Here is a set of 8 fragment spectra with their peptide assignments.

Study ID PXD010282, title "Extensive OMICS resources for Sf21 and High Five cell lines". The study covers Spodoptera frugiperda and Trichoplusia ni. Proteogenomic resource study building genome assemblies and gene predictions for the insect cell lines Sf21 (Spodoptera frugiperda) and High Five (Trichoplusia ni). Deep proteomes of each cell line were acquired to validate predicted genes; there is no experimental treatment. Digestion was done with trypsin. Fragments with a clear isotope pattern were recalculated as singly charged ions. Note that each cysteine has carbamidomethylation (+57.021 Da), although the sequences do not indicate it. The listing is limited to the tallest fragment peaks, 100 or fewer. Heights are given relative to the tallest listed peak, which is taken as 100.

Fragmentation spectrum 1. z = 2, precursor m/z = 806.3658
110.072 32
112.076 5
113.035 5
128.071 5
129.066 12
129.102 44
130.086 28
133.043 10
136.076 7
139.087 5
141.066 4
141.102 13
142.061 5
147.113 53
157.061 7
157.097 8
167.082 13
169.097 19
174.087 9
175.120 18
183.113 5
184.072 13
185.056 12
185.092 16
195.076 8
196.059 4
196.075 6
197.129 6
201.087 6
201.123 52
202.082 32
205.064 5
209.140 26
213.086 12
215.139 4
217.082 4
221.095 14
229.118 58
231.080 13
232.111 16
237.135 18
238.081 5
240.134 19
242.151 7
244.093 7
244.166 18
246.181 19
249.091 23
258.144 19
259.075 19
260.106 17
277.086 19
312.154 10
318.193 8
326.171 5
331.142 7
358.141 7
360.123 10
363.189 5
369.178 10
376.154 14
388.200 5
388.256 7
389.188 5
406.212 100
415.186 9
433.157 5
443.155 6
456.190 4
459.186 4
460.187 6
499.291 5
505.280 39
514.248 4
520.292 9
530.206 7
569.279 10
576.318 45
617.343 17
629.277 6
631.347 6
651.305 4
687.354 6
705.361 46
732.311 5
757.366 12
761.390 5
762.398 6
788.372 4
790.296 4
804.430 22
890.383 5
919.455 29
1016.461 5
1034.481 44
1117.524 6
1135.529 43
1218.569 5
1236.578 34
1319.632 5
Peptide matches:
1) VEM(+15.99)TTDDVEAVCVK (prob. 0.99)
Peak labels: 147.113 [y1], 246.181 [y2], 406.212 [y3], 505.280 [y4], 576.318 [y5], 705.361 [y6], 804.430 [y7], 919.455 [y8], 1034.481 [y9], 1135.529 [y10], 1236.578 [y11], 229.118 [b2], 376.154 [b3], 129.102 [y1-H2O], 130.086 [y1-NH3], 388.200 [y3-H2O], 389.188 [y3-NH3], 687.354 [y6-H2O], 1117.524 [y10-H2O], 1218.569 [y11-H2O], 312.154 [b3-CH4SO], 358.141 [b3-H2O], 459.186 [b4-H2O], 514.248 [b5-CH4SO], 629.277 [b6-CH4SO], 790.296 [b7-H2O], 201.123 [a2], 201.087 [int EA], 217.082 [int TD], 221.095 [int M(+15.99)T-CO], 231.080 [int M(+15.99)T-H2O], 232.111 [int VC-CO], 249.091 [int M(+15.99)T], 259.075 [int EM(+15.99)-H2O], 260.106 [int VC], 277.086 [int EM(+15.99)], 331.142 [int AVC], 433.157 [int TTDD], 460.187 [int EAVC], 133.043 [C(cam) immonium]

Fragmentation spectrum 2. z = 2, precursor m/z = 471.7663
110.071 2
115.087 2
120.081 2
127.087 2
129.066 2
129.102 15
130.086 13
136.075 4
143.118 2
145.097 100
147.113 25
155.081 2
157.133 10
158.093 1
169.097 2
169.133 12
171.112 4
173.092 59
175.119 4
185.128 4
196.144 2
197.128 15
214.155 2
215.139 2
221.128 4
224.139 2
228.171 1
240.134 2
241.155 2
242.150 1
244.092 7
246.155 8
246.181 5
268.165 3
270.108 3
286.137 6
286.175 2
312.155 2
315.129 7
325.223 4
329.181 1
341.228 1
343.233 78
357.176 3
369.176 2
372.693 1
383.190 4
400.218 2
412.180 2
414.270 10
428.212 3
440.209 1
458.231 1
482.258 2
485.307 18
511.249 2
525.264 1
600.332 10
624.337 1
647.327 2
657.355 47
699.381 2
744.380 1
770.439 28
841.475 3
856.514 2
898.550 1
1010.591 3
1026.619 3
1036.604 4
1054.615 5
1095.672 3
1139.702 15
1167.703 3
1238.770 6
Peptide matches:
1) TALGDAAPVK (prob. 0.99)
Peak labels: 147.113 [y1], 246.181 [y2], 343.233 [y3], 414.270 [y4], 485.307 [y5], 600.332 [y6], 657.355 [y7], 329.181 [y7^2], 770.439 [y8], 841.475 [y9], 173.092 [b2], 286.175 [b3], 129.102 [y1-H2O], 130.086 [y1-NH3], 228.171 [y2-H2O], 325.223 [y3-H2O], 155.081 [b2-H2O], 268.165 [b3-H2O], 440.209 [b5-H2O], 511.249 [b6-H2O], 145.097 [a2], 143.118 [int LG-CO], 157.133 [int AL-CO], 169.097 [int AP], 169.133 [int PV-CO], 171.112 [int LG], 185.128 [int AL], 197.128 [int PV], 240.134 [int AAP], 242.150 [int ALG], 244.092 [int GDA], 286.137 [int LGD], 315.129 [int GDAA], 357.176 [int ALGD]

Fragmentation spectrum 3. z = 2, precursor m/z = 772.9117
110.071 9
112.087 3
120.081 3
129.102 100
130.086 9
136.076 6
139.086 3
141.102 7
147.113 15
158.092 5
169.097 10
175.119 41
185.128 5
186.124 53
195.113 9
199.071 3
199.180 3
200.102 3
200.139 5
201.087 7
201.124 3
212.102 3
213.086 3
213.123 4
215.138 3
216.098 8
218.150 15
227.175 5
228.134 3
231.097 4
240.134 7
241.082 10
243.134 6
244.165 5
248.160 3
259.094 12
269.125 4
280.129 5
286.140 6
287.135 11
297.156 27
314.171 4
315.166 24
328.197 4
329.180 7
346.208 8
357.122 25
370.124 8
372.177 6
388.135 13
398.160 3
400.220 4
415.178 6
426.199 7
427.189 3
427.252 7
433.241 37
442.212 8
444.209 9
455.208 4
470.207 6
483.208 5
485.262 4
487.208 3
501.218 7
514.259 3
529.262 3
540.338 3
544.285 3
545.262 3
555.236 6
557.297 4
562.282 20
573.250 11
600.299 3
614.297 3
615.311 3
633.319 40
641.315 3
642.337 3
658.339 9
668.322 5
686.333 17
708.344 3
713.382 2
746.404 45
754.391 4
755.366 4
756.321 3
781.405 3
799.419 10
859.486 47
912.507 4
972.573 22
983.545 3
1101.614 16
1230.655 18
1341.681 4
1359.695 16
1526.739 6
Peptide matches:
1) GKEEEIILAESQAK (prob. 0.99)
Peak labels: 147.113 [y1], 218.150 [y2], 346.208 [y3], 433.241 [y4], 562.282 [y5], 633.319 [y6], 746.404 [y7], 859.486 [y8], 972.573 [y9], 1101.614 [y10], 1230.655 [y11], 1359.695 [y12], 186.124 [b2], 315.166 [b3], 444.209 [b4], 573.250 [b5], 686.333 [b6], 799.419 [b7], 912.507 [b8], 983.545 [b9], 129.102 [y1-H2O], 130.086 [y1-NH3], 200.139 [y2-H2O], 201.124 [y2-NH3], 328.197 [y3-H2O], 329.180 [y3-NH3], 545.262 [y5-NH3], 615.311 [y6-H2O], 1341.681 [y12-H2O], 169.097 [b2-NH3], 297.156 [b3-H2O], 426.199 [b4-H2O], 555.236 [b5-H2O], 668.322 [b6-H2O], 781.405 [b7-H2O], 658.339 [a6], 185.128 [int LA], 199.180 [int II-CO], 200.102 [int QA], 201.087 [int AE], 215.138 [int EI-CO], 216.098 [int SQ], 227.175 [int II], 231.097 [int EE-CO], 241.082 [int EE-H2O], 243.134 [int EI], 259.094 [int EE], 269.125 [int SQA-H2O], 287.135 [int SQA], 314.171 [int LAE], 370.124 [int EEE-H2O], 372.177 [int EEI], 388.135 [int EEE], 427.252 [int ILAE], 485.262 [int EEII], 501.218 [int EEEI]

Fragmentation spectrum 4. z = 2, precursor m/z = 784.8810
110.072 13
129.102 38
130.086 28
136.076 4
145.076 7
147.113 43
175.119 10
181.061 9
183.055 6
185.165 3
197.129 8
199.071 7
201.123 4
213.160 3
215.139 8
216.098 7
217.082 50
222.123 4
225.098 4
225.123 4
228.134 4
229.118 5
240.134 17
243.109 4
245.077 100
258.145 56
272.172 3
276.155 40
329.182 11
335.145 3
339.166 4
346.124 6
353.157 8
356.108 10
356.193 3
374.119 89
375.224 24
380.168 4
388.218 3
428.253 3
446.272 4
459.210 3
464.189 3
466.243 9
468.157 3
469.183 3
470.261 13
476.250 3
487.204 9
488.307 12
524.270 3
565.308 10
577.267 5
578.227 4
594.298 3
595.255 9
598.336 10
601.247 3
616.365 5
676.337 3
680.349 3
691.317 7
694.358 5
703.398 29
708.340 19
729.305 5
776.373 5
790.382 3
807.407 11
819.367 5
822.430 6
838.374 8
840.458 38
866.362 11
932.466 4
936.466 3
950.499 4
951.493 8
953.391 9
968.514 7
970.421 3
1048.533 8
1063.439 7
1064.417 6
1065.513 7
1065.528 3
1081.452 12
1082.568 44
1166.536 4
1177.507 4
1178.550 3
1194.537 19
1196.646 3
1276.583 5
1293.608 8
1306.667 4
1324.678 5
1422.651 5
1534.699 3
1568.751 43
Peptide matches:
1) DEEINQHSQLVEK (prob. 0.99)
Peak labels: 147.113 [y1], 276.155 [y2], 375.224 [y3], 488.307 [y4], 616.365 [y5], 703.398 [y6], 840.458 [y7], 968.514 [y8], 1082.568 [y9], 1324.678 [y11], 245.077 [b2], 374.119 [b3], 487.204 [b4], 601.247 [b5], 729.305 [b6], 866.362 [b7], 953.391 [b8], 1081.452 [b9], 1194.537 [b10], 1293.608 [b11], 1422.651 [b12], 129.102 [y1-H2O], 130.086 [y1-NH3], 258.145 [y2-H2O], 950.499 [y8-H2O], 951.493 [y8-NH3], 476.250 [y8-NH3^2], 1065.528 [y9-NH3], 1306.667 [y11-H2O], 356.108 [b3-H2O], 1063.439 [b9-H2O], 1177.507 [b10-NH3], 1276.583 [b11-NH3], 217.082 [a2], 346.124 [a3], 459.210 [a4], 838.374 [a7], 1166.536 [a10], 776.373 [p-NH3^2], 1568.751 [p], 185.165 [int LV-CO], 201.123 [int VE-CO], 213.160 [int LV], 216.098 [int SQ], 225.098 [int HS], 228.134 [int IN], 229.118 [int VE], 243.109 [int NQ], 329.182 [int SQL], 335.145 [int QHS-H2O], 353.157 [int QHS], 356.193 [int INQ], 380.168 [int NQH], 428.253 [int SQLV], 466.243 [int HSQL], 470.261 [int QLVE], 110.072 [H immonium]

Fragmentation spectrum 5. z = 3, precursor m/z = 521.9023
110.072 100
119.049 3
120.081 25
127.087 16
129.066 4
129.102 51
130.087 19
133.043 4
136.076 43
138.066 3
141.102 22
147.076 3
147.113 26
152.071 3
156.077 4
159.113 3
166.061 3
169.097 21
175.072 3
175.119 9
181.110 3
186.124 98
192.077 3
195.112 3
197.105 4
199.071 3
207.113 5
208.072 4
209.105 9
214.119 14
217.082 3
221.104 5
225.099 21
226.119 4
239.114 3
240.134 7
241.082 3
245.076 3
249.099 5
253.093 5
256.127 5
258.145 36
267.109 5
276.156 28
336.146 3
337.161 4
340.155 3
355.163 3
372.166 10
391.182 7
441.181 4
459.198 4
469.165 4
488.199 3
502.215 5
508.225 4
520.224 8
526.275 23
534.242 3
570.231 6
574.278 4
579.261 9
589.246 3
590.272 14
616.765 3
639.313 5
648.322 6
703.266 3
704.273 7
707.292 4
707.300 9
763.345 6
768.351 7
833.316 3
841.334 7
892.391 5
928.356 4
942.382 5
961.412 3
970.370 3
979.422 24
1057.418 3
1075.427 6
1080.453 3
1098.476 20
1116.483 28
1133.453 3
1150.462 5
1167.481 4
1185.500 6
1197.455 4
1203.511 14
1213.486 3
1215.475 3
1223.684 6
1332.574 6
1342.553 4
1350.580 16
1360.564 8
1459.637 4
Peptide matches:
1) NVFSHSEDKEDEK (prob. 0.99)
Peak labels: 147.113 [y1], 276.156 [y2], 391.182 [y3], 520.224 [y4], 648.322 [y5], 763.345 [y6], 892.391 [y7], 979.422 [y8], 1116.483 [y9], 1203.511 [y10], 1350.580 [y11], 214.119 [b2], 129.102 [y1-H2O], 130.087 [y1-NH3], 258.145 [y2-H2O], 502.215 [y4-H2O], 961.412 [y8-H2O], 1098.476 [y9-H2O], 1185.500 [y10-H2O], 1332.574 [y11-H2O], 186.124 [a2], 197.105 [int SH-CO], 199.071 [int SE-H2O], 217.082 [int SE], 225.099 [int SH], 245.076 [int ED], 372.166 [int FSH], 459.198 [int FSHS], 469.165 [int HSED], 488.199 [int DKED], 110.072 [H immonium], 120.081 [F immonium]

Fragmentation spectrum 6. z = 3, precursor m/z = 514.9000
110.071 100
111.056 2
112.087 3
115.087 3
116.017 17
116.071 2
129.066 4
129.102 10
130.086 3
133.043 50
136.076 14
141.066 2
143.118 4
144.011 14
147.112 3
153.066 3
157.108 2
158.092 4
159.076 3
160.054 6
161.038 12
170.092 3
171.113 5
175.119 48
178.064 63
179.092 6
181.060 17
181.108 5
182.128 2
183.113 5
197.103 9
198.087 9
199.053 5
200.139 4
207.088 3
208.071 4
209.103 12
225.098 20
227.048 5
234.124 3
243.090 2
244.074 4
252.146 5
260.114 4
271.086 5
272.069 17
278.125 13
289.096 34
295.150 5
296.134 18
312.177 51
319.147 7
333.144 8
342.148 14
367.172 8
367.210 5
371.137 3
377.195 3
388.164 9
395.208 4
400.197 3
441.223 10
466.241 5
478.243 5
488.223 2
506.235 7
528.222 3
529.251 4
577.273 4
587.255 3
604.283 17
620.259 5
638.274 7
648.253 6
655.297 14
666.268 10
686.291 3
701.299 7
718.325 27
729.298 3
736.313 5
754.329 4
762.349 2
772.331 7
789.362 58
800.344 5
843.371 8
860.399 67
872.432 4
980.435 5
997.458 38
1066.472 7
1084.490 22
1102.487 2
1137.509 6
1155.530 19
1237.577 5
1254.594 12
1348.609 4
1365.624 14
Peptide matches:
1) CQVASHAANYEHR (prob. 0.99)
Peak labels: 175.119 [y1], 312.177 [y2], 441.223 [y3], 604.283 [y4], 718.325 [y5], 789.362 [y6], 860.399 [y7], 997.458 [y8], 1084.490 [y9], 1155.530 [y10], 1254.594 [y11], 289.096 [b2], 388.164 [b3], 342.148 [b6^2], 754.329 [b7], 157.108 [y1-H2O], 158.092 [y1-NH3], 295.150 [y2-NH3], 587.255 [y4-NH3], 701.299 [y5-NH3], 772.331 [y6-NH3], 843.371 [y7-NH3], 980.435 [y8-NH3], 1066.472 [y9-H2O], 1137.509 [y10-H2O], 1237.577 [y11-NH3], 1365.624 [y12-NH3], 271.086 [b2-H2O], 272.069 [b2-NH3], 371.137 [b3-NH3], 528.222 [b5-H2O], 666.268 [b6-NH3], 333.144 [b6-H2O^2], 736.313 [b7-H2O], 133.043 [a1], 141.066 [int AS-H2O], 143.118 [int VA-CO], 159.076 [int AS], 171.113 [int VA], 181.108 [int HA-CO], 197.103 [int SH-CO], 207.088 [int SH-H2O], 209.103 [int HA], 225.098 [int SH], 278.125 [int ASH-H2O], 296.134 [int ASH], 367.172 [int ASHA], 110.071 [H immonium], 112.087 [R-NH3 immonium], 136.076 [Y immonium]

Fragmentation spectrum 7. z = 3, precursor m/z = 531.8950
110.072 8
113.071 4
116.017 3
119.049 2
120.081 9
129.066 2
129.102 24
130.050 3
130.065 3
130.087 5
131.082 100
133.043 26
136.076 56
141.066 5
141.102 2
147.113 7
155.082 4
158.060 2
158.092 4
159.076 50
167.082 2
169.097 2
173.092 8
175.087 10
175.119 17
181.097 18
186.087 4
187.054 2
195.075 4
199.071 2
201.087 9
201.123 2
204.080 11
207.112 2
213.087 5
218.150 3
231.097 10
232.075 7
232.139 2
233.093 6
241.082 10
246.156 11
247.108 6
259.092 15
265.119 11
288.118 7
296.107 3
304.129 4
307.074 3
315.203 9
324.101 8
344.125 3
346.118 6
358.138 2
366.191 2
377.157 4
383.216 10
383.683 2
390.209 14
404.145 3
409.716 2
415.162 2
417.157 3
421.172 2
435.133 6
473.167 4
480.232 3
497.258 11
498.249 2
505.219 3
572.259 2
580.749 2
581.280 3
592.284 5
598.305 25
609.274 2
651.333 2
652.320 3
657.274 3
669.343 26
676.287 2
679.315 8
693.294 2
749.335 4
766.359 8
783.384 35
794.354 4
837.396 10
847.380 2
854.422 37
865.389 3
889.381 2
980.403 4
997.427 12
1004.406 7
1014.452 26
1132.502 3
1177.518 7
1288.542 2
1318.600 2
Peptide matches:
1) SAEEYCANATNHAR (prob. 0.99)
Peak labels: 175.119 [y1], 246.156 [y2], 383.216 [y3], 497.258 [y4], 598.305 [y5], 669.343 [y6], 783.384 [y7], 854.422 [y8], 1014.452 [y9], 1177.518 [y10], 159.076 [b2], 288.118 [b3], 158.092 [y1-NH3], 366.191 [y3-NH3], 480.232 [y4-NH3], 581.280 [y5-NH3], 651.333 [y6-H2O], 652.320 [y6-NH3], 766.359 [y7-NH3], 383.683 [y7-NH3^2], 837.396 [y8-NH3], 997.427 [y9-NH3], 580.749 [y10-NH3^2], 1288.542 [y11-H2O], 141.066 [b2-H2O], 131.082 [a2], 155.082 [int AT-H2O], 173.092 [int AT], 186.087 [int AN], 201.087 [int AE], 204.080 [int CA-CO], 231.097 [int EE-CO], 232.075 [int CA], 241.082 [int EE-H2O], 259.092 [int EE], 296.107 [int YC-CO], 324.101 [int YC], 346.118 [int CAN], 417.157 [int CANA], 110.072 [H immonium], 133.043 [C(cam) immonium], 136.076 [Y immonium]

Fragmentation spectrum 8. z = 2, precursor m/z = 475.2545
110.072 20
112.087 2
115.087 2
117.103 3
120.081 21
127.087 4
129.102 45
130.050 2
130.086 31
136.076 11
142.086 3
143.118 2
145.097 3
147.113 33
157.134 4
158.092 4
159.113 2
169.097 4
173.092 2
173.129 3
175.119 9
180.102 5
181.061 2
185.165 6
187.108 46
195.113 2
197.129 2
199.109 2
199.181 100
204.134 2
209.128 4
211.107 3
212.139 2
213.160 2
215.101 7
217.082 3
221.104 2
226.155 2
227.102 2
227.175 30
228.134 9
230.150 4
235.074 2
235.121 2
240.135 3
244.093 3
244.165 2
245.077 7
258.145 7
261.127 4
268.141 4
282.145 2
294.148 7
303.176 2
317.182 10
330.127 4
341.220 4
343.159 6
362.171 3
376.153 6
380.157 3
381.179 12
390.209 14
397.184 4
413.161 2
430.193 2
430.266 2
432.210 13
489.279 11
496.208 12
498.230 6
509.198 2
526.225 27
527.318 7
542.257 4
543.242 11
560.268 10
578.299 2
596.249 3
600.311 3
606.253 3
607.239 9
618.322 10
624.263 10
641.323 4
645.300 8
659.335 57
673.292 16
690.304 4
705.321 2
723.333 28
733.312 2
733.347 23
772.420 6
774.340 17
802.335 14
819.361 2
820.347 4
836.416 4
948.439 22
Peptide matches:
1) LIVQDSM(+15.99)K (prob. 0.99)
Peak labels: 147.113 [y1], 294.148 [y2], 381.179 [y3], 496.208 [y4], 624.263 [y5], 723.333 [y6], 362.171 [y6^2], 836.416 [y7], 227.175 [b2], 129.102 [y1-H2O], 130.086 [y1-NH3], 230.150 [y2-CH4SO], 317.182 [y3-CH4SO], 432.210 [y4-CH4SO], 560.268 [y5-CH4SO], 606.253 [y5-H2O], 607.239 [y5-NH3], 659.335 [y6-CH4SO], 705.321 [y6-H2O], 772.420 [y7-CH4SO], 199.181 [a2], 341.220 [int IVQ], 343.159 [int VQD], 430.193 [int VQDS]